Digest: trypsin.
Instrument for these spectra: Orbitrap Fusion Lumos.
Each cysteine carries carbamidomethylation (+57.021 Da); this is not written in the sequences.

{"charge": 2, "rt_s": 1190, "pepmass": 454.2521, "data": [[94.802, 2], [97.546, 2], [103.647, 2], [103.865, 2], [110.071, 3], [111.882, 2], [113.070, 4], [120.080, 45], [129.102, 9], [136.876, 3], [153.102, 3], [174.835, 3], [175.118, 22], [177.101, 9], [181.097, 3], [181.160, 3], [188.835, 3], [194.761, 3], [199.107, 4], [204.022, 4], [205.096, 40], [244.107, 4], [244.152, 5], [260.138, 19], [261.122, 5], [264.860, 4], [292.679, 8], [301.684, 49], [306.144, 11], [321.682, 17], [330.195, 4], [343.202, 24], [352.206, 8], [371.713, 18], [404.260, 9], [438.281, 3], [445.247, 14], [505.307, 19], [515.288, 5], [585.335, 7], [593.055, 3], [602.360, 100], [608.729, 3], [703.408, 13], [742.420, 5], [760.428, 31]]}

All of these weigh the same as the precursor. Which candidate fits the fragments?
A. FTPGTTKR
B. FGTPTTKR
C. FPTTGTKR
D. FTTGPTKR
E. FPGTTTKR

B
How many b and y ions does each candidate match? 5 for A, 10 for B, 3 for C, 4 for D and 4 for E.

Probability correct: 99%
Interpreted peaks:
- 120.08: imm(F)
- 175.12: y1
- 177.10: a2
- 181.10: internal-TP-H2O
- 199.11: internal-TP
- 205.10: b2
- 244.15: y4-H2O^2
- 292.68: y5-H2O^2
- 301.68: y5^2
- 306.14: b3
- 343.20: y6-H2O^2
- 352.21: y6^2
- 371.71: y7-H2O^2
- 404.26: y3
- 445.25: precursor-H2O^2
- 505.31: y4
- 585.34: y5-NH3
- 602.36: y5
- 703.41: y6
- 742.42: y7-H2O
- 760.43: y7